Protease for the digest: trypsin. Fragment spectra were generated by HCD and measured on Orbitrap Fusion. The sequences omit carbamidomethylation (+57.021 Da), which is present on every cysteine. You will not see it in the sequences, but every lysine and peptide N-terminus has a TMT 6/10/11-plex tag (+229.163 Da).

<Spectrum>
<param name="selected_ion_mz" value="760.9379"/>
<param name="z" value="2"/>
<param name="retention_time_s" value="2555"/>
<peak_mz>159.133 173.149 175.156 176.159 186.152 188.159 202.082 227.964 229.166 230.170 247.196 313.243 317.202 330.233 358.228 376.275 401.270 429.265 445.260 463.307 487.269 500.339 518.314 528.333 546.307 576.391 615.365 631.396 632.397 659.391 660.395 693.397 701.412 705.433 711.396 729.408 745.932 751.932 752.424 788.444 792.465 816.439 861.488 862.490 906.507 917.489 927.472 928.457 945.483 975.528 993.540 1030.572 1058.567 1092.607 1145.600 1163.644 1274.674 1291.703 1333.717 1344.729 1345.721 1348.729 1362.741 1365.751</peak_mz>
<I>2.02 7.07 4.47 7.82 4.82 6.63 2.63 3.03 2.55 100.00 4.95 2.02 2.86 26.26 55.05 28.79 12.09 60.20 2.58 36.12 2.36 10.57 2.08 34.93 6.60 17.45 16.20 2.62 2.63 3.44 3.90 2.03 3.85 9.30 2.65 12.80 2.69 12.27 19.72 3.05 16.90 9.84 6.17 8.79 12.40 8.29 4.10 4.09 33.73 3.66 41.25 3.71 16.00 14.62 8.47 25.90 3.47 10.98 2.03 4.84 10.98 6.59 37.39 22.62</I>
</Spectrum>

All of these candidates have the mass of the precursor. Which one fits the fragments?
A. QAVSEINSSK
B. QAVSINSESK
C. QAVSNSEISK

C, which is QAVSNSEISK.

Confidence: 99%
Fragment annotation: {"230.17": "whole tag", "429.27": "b2", "358.23": "b1", "993.54": "y7", "463.31": "y2", "528.33": "b3", "945.48": "b7", "376.28": "y1", "330.23": "a1", "1163.64": "y9", "752.42": "p-NH3^2", "576.39": "y3", "792.47": "y5", "615.37": "b4", "1058.57": "b8", "1092.61": "y8", "729.41": "b5", "906.51": "y6", "751.93": "p-H2O^2", "401.27": "a2", "500.34": "a3", "816.44": "b6", "705.43": "y4", "1145.60": "b9", "917.49": "a7", "927.47": "b7-H2O", "928.46": "b7-NH3", "701.41": "a5", "1030.57": "a8", "975.53": "y7-H2O", "788.44": "a6", "711.40": "b5-H2O", "202.08": "int SN"}